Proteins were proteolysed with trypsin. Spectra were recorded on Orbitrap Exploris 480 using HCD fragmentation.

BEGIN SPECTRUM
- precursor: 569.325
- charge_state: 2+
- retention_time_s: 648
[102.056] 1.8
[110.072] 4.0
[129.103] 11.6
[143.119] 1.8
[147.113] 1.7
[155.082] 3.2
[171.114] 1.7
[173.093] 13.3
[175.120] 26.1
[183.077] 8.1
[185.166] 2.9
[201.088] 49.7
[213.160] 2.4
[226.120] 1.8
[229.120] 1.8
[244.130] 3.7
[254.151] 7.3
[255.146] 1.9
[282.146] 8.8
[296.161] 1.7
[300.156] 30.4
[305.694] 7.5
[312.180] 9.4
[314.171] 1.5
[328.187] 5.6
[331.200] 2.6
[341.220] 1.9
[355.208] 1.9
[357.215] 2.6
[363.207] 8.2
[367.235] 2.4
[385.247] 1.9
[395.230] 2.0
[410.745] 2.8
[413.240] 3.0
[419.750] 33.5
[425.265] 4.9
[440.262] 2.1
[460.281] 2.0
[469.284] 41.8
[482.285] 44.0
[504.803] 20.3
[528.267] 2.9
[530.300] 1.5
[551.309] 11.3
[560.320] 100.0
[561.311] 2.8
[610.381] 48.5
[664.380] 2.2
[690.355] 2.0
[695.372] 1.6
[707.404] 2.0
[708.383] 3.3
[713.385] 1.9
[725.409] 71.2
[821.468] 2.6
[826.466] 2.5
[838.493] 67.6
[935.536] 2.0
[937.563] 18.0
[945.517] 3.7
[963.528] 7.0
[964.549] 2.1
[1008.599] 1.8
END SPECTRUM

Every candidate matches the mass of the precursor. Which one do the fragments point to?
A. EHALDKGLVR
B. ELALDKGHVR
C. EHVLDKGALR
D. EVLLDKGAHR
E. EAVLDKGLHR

(E)
Compare the matched b and y ions: 4 for A, 5 for B, 4 for C, 7 for D and 21 for E.

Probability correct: 0.99
Labelled peaks: {"a1": 102.056, "immonium H": 110.072, "internal AV-CO": 143.119, "internal AV": 171.114, "a2": 173.093, "y1": 175.120, "b2-H2O": 183.077, "internal VL-CO": 185.166, "b2": 201.088, "internal VL": 213.160, "internal LD": 229.120, "internal DK": 244.130, "b3-H2O": 282.146, "b3": 300.156, "y5++": 305.694, "y2": 312.180, "internal VLD": 328.187, "internal LDK": 357.215, "y6++": 363.207, "a4": 385.247, "b4-H2O": 395.230, "y7-H2O++": 410.745, "b4": 413.240, "y7++": 419.750, "y3": 425.265, "y8-H2O++": 460.281, "y8++": 469.284, "y4": 482.285, "y9++": 504.803, "b5": 528.267, "prec-H2O++": 560.320, "y5": 610.381, "b7-H2O": 695.372, "y6-H2O": 707.404, "y6-NH3": 708.383, "b7": 713.385, "y6": 725.409, "y7-NH3": 821.468, "b8": 826.466, "y7": 838.493, "a9": 935.536, "y8": 937.563, "b9-H2O": 945.517, "b9": 963.528, "y9": 1008.599}